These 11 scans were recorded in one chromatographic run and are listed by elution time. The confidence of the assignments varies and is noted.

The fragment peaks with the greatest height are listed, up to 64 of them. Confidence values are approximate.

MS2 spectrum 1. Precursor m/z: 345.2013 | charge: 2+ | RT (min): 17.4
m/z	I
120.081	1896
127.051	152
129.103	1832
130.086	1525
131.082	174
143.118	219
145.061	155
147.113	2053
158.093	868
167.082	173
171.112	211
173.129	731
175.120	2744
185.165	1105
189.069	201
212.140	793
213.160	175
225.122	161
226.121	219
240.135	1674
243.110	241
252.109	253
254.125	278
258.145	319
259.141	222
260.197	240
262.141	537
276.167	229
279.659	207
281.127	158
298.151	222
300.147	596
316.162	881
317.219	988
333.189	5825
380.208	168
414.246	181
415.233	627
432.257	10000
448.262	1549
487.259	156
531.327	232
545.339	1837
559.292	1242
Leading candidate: GSIVGTR, probability 99%
Peak labels: 127.05 -> b2-H2O; 145.06 -> b2; 158.09 -> y1-NH3; 175.12 -> y1; 185.17 -> IV-CO internal; 213.16 -> IV internal; 240.14 -> b3-H2O; 258.15 -> b3; 259.14 -> y2-NH3; 276.17 -> y2; 316.16 -> y3-NH3; 333.19 -> y3; 414.25 -> y4-H2O; 415.23 -> y4-NH3; 432.26 -> y4; 545.34 -> y5

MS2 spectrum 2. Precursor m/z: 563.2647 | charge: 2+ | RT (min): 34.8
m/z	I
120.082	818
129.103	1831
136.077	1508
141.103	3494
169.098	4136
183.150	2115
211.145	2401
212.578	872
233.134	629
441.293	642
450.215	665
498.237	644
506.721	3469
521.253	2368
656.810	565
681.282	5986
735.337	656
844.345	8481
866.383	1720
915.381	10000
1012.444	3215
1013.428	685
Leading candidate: LPAYC[+57.0215]ASMGR, probability 99%
Peak labels: 136.08 -> imm(Y); 141.10 -> PA-CO internal; 169.10 -> PA internal; 183.15 -> a2; 211.15 -> b2; 450.22 -> y4; 506.72 -> y9²⁺; 521.25 -> y5; 681.28 -> y6; 844.35 -> y7; 915.38 -> y8; 1012.44 -> y9

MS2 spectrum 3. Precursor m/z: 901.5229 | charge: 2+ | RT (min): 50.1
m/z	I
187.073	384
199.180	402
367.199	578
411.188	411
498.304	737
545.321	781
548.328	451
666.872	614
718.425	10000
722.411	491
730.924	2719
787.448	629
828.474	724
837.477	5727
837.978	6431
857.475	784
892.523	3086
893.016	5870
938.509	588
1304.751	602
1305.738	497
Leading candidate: LIDRPIRPLFVDGYK, probability 90%
Peak labels: 199.18 -> a2; 367.20 -> y3; 498.30 -> b4; 718.43 -> b12²⁺; 722.41 -> y12-NH3²⁺; 730.92 -> y12²⁺; 828.47 -> b14²⁺; 892.52 -> precursor-H2O²⁺; 893.02 -> precursor-NH3²⁺; 938.51 -> y8; 1304.75 -> y11

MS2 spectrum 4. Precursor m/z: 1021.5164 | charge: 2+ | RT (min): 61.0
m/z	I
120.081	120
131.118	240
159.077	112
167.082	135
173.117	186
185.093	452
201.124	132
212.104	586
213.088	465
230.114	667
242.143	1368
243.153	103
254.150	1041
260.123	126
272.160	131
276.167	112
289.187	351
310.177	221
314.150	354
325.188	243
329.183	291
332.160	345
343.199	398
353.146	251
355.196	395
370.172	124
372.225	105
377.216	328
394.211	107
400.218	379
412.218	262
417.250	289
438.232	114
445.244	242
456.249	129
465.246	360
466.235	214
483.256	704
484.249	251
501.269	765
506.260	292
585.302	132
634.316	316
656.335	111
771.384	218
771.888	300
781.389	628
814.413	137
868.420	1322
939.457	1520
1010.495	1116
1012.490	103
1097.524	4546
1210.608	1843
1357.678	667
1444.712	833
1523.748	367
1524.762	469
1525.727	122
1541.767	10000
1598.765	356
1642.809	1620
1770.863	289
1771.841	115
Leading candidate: ASLQTPSFISAASFQETTR, probability 99%
Peak labels: 120.08 -> imm(F); 159.08 -> b2; 167.08 -> PS-H2O internal; 185.09 -> PS internal; 201.12 -> SL internal; 212.10 -> QT-H2O internal; 230.11 -> QT internal; 254.15 -> b3-H2O; 272.16 -> b3; 276.17 -> y2; 314.15 -> PSF-H2O internal; 325.19 -> LQT-H2O internal; 329.18 -> SLQ internal; 332.16 -> PSF internal; 343.20 -> LQT internal; 372.23 -> a4; 377.22 -> y3; 400.22 -> b4; 445.24 -> PSFI internal; 483.26 -> b5-H2O; 501.27 -> b5; 506.26 -> y4; 634.32 -> y5; 771.38 -> y14²⁺; 771.89 -> y14²⁺ iso1; 781.39 -> y6; 814.41 -> b8-H2O; 868.42 -> y7; 939.46 -> y8; 1010.50 -> y9; 1097.52 -> y10; 1210.61 -> y11; 1357.68 -> y12; 1444.71 -> y13; 1523.75 -> y14-H2O; 1524.76 -> y14-H2O iso1; 1541.77 -> y14; 1642.81 -> y15; 1770.86 -> y16

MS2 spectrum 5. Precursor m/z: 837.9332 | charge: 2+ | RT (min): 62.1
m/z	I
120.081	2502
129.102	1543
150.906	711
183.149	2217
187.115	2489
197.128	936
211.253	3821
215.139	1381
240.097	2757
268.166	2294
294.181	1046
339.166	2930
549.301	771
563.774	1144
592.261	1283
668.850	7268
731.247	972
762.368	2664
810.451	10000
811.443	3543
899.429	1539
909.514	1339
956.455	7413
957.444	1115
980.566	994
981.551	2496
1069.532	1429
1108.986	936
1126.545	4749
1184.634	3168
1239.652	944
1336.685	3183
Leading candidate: [-17.0265]-QQVPLGLGHAVWC[+57.0215]AR, probability 99%
Peak labels: 197.13 -> VP internal; 240.10 -> b2; 268.17 -> PLG internal; 339.17 -> b3; 549.30 -> b5; 563.77 -> y10²⁺; 592.26 -> y4; 668.85 -> y12²⁺; 762.37 -> y6; 899.43 -> y7; 956.46 -> y8; 1069.53 -> y9; 1126.55 -> y10; 1239.65 -> y11; 1336.69 -> y12

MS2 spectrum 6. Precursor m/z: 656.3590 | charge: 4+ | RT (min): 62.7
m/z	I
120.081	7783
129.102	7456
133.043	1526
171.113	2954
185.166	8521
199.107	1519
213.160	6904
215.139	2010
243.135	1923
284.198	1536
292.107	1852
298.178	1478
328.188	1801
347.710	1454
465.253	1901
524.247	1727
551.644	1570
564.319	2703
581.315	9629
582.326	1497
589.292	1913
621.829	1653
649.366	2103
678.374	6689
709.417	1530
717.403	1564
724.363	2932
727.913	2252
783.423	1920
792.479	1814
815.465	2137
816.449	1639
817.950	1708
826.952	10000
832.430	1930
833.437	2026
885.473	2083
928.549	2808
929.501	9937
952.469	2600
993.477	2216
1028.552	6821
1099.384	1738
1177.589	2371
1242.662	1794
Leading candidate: LVLELC[+57.0215]GGQPTVLDVVGYKPHTAR, probability 90%
Peak labels: 133.04 -> imm(C(cam)); 171.11 -> PT-CO internal; 185.17 -> a2; 199.11 -> PT internal; 213.16 -> b2; 215.14 -> LE-CO internal; 243.14 -> LE internal; 298.18 -> PTV internal; 328.19 -> VLD internal; 465.25 -> y8²⁺; 551.64 -> y15³⁺; 564.32 -> y10²⁺; 581.32 -> y5; 621.83 -> y11²⁺; 678.37 -> y12²⁺; 709.42 -> y6; 727.91 -> y13²⁺; 817.95 -> y15-H2O²⁺; 826.95 -> y15²⁺; 929.50 -> y8; 1028.55 -> y9; 1242.66 -> y11

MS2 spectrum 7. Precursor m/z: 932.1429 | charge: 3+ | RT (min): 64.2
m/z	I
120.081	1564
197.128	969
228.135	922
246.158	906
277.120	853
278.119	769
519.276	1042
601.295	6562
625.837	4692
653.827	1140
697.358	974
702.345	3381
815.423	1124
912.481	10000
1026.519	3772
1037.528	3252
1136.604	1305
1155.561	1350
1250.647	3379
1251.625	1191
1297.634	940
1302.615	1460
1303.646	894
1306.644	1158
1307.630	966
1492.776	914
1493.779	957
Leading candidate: VPVFIGHSEAVNIEFENPITPEEAR, probability 99%
Peak labels: 120.08 -> imm(F); 197.13 -> b2; 228.14 -> NI internal; 246.16 -> y2; 277.12 -> EF internal; 519.28 -> b10²⁺; 601.30 -> y5; 625.84 -> b12²⁺; 702.35 -> y6; 815.42 -> y7; 912.48 -> y8; 1026.52 -> y9; 1037.53 -> b10; 1136.60 -> b11; 1155.56 -> y10; 1250.65 -> b12; 1302.62 -> y11; 1492.78 -> b14; 1493.78 -> b14 iso1

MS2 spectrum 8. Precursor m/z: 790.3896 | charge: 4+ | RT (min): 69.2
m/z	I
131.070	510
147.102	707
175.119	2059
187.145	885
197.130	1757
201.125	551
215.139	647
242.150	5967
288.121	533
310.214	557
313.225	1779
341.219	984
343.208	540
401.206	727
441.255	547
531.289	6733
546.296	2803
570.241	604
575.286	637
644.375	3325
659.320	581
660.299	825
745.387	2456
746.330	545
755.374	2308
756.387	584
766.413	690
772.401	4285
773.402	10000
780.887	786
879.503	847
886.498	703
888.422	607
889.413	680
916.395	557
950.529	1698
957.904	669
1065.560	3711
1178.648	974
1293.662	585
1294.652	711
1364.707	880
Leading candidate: AGIVPDEIDYINAHGTSTMADTIELGAVER, probability 60%
Peak labels: 175.12 -> y1; 187.15 -> TI-CO internal; 197.13 -> VP internal; 215.14 -> TI internal; 242.15 -> b3; 288.12 -> ADT internal; 310.21 -> IVP internal; 313.23 -> a4; 341.22 -> b4; 401.21 -> ADTI internal; 531.29 -> y5; 570.24 -> PDEID internal; 644.38 -> y6; 756.39 -> y7-NH3; 886.50 -> y8

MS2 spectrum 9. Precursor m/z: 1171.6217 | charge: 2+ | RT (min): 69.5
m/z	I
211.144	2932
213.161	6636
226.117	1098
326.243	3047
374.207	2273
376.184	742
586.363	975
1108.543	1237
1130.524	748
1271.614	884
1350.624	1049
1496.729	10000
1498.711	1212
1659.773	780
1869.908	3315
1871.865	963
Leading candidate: IVIFPLYPQYSATTTATVNDK, probability 90%
Peak labels: 211.14 -> PL internal; 213.16 -> b2; 226.12 -> PQ internal; 326.24 -> b3; 374.21 -> PLY internal; 376.18 -> y3; 1108.54 -> y11; 1271.61 -> y12; 1496.73 -> y14; 1659.77 -> y15; 1869.91 -> y17

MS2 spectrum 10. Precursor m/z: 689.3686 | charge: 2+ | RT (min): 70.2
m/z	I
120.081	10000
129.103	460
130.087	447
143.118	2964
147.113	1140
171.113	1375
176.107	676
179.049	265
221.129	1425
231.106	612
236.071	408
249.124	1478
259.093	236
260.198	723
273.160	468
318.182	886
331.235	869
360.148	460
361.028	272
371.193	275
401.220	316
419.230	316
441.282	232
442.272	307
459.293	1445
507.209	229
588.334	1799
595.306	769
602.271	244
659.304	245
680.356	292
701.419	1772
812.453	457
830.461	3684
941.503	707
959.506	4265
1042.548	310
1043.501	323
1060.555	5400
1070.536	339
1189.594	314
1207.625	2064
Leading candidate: GLFTEEIEQALK, probability 99%
Peak labels: 120.08 -> imm(F); 129.10 -> y1-H2O; 130.09 -> y1-NH3; 143.12 -> a2; 147.11 -> y1; 171.11 -> b2; 221.13 -> FT-CO internal; 249.12 -> FT internal; 259.09 -> EE internal; 260.20 -> y2; 318.18 -> b3; 331.24 -> y3; 371.19 -> IEQ internal; 401.22 -> b4-H2O; 419.23 -> b4; 441.28 -> y4-H2O; 442.27 -> y4-NH3; 459.29 -> y4; 507.21 -> FTEE internal; 588.33 -> y5; 595.31 -> y10-H2O²⁺; 659.30 -> b6-H2O; 680.36 -> precursor-H2O²⁺; 701.42 -> y6; 812.45 -> y7-H2O; 830.46 -> y7; 941.50 -> y8-H2O; 959.51 -> y8; 1042.55 -> y9-H2O; 1060.56 -> y9; 1207.63 -> y10

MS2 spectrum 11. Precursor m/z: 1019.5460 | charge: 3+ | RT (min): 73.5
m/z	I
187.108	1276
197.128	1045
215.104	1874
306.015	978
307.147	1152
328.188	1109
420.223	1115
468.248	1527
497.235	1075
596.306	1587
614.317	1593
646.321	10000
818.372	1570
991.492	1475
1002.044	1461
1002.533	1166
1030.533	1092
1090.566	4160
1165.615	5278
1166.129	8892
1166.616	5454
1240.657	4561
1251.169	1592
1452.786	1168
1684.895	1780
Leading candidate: DVLSAAGLPVMPSQTHIVPILVGDPELC[+57.0215]K, probability 90%
Peak labels: 187.11 -> a2; 197.13 -> PV internal; 215.10 -> b2; 307.15 -> y2; 328.19 -> b3; 420.22 -> y3; 468.25 -> b5-H2O; 596.31 -> b7-H2O; 614.32 -> b7; 646.32 -> y5; 818.37 -> y7; 1002.04 -> y18²⁺; 1030.53 -> y9; 1165.62 -> y21²⁺; 1240.66 -> y11; 1452.79 -> y13

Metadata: The sample analysed here came from Brucella abortus. Sample conditions: strain: 104-M; material: cells. Digested with trypsin. Instrument = Q Exactive.